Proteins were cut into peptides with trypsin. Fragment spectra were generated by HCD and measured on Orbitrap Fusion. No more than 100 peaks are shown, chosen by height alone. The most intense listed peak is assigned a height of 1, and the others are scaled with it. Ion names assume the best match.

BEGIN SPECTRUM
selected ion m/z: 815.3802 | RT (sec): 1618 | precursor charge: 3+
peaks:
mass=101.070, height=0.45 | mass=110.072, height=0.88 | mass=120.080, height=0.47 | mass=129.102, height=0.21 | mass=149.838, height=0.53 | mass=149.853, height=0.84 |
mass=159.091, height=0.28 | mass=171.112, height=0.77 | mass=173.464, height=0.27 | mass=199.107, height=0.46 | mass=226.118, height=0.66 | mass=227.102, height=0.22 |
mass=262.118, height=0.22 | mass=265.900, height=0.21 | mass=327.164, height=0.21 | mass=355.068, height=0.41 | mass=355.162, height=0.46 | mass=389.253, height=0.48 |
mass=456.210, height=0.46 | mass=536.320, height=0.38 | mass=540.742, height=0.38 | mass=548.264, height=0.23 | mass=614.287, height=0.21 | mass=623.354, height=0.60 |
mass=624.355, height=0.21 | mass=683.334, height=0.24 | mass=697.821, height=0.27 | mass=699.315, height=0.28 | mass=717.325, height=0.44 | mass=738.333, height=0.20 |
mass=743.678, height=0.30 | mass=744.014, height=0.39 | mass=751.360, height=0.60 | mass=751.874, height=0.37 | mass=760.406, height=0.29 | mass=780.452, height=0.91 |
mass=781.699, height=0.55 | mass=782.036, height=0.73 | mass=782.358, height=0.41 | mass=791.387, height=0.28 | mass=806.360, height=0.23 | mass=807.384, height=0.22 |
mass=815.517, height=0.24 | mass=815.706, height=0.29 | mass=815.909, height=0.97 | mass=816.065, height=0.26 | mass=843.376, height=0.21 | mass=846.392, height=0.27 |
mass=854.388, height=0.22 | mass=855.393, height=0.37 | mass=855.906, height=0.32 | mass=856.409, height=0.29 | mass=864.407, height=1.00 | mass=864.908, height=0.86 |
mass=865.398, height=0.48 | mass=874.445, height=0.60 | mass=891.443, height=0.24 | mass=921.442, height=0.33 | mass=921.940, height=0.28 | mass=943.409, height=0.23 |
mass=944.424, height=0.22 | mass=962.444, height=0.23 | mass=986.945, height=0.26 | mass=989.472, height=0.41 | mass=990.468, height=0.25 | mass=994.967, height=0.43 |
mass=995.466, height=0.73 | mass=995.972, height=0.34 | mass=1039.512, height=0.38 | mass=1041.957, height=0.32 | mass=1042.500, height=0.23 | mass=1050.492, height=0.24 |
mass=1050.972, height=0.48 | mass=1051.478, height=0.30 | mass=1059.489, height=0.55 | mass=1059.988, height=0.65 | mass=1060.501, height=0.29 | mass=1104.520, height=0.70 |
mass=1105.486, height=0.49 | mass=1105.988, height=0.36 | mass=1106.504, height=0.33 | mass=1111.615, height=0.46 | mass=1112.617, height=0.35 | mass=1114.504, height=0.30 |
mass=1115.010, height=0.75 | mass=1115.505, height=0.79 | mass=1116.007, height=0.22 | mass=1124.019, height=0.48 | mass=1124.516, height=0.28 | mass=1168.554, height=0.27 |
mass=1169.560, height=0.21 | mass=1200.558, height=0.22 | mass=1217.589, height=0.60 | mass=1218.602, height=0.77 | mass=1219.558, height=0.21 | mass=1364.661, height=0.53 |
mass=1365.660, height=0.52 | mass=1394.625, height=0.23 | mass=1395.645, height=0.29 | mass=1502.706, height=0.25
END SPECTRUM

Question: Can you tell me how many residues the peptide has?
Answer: Length: 19 residues.

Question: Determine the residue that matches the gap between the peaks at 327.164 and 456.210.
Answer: The gap comes to 129.046. The residue that fits is glutamate (E), residue mass 129.043.

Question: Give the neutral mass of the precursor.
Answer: Computed: 2443.119 Da. Method: (m/z − 1.00728) × 3.

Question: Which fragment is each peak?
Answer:
m/z 389.253: y_2
m/z 536.320: y_3
m/z 623.354: y_4
m/z 760.406: y_5
m/z 874.445: y_6
m/z 989.472: y_7
m/z 1104.520: y_8
m/z 1217.589: y_9
m/z 1364.661: y_10
m/z 751.360: y_11²⁺
m/z 864.407: y_13²⁺
m/z 921.442: y_14²⁺
m/z 994.967: y_15²⁺
m/z 1059.489: y_16²⁺
m/z 781.699: y_18³⁺
m/z 199.107: b_2
m/z 327.164: b_3
m/z 456.210: b_4
m/z 717.325: b_6
m/z 943.409: b_8
m/z 540.742: b_9²⁺
m/z 614.287: b_10²⁺
m/z 129.102: y_1-H2O
m/z 1200.558: y_9-NH3
m/z 807.384: y_12-NH3²⁺
m/z 855.393: y_13-H2O²⁺
m/z 855.906: y_13-NH3²⁺
m/z 1050.492: y_16-H2O²⁺
m/z 1050.972: y_16-NH3²⁺
m/z 1114.504: y_17-H2O²⁺
m/z 1115.010: y_17-NH3²⁺
m/z 699.315: b_6-H2O
m/z 171.112: a_2
m/z 226.118: int(PQ)
m/z 227.102: int(PE)
m/z 262.118: int(FN)
m/z 355.162: int(PQE)
m/z 101.070: imm(Q)
m/z 110.072: imm(H)
m/z 120.080: imm(F)
m/z 624.355: y_4+i
m/z 782.036: y_18³⁺+i
m/z 856.409: y_13-NH3²⁺+i
m/z 864.908: y_13²⁺+i
m/z 921.940: y_14²⁺+i
m/z 990.468: y_7+i
m/z 995.466: y_15²⁺+i
m/z 995.972: y_15²⁺+2i
m/z 1051.478: y_16-NH3²⁺+i
m/z 1059.988: y_16²⁺+i
m/z 1115.505: y_17-NH3²⁺+i
m/z 1116.007: y_17-NH3²⁺+2i
m/z 1218.602: y_9+i
m/z 1365.660: y_10+i

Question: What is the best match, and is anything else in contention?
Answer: TPQEFNPEHFLDDNHSFK(gg)K
Chance of being right: 99%